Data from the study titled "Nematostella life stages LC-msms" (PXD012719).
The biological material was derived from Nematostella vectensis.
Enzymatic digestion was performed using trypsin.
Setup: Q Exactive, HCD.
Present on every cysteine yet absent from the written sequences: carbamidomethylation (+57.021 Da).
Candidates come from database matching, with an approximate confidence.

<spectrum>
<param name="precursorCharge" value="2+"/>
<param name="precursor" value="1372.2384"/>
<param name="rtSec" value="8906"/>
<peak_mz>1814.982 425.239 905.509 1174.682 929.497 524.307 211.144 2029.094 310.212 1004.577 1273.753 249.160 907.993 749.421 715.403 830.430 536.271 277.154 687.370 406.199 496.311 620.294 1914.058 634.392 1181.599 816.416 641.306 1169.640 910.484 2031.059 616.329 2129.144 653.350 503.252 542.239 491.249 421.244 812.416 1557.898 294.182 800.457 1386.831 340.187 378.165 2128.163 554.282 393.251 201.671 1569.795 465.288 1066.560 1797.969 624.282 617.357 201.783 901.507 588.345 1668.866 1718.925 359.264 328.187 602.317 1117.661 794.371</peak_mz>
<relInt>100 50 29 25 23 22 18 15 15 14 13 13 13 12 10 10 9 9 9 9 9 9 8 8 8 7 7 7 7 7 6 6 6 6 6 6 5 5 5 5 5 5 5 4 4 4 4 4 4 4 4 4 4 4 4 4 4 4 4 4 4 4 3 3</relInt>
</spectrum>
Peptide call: YIEPIVDVPCGNIVGLVGVDQFLVK (very high)
Mods: only the fixed ones; Chemical formula: C127H203N29O36S; Precursor mass error: -1.6 ppm; Share of listed intensity explained: 77%; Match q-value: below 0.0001; Protein's organism: Nematostella vectensis; Stretches of unproven order: Y1-I2, P9-C10, G11-N12, G18-V19, Q21-F22, L23-K25
Annotated peaks: 359.26 [y3] | 634.39 [y5] | 749.42 [y6] | 905.51 [y8] | 1004.58 [y9] | 1117.66 [y10] | 1174.68 [y11] | 1273.75 [y12] | 1386.83 [y13] | 1557.90 [y15] | 1814.98 [y17] | 907.99 [y17 2+] | 1914.06 [y18] | 2029.09 [y19] | 2128.16 [y20] | 1169.64 [y22 2+] | 277.15 [b2] | 406.20 [b3] | 503.25 [b4] | 616.33 [b5] | 715.40 [b6] | 830.43 [b7] | 929.50 [b8] | 1569.80 [b14] | 1797.97 [y17-NH3] | 812.42 [b7-H2O] | 249.16 [a2] | 901.51 [a8] | 211.14 [PI internal] | 310.21 [PIV internal] | 328.19 [IVD internal] | 340.19 [IEP internal] | 425.24 [PIVD internal] | 524.31 [PIVDV internal] | 542.24 [PCGNI internal] | 641.31 [PCGNIV internal]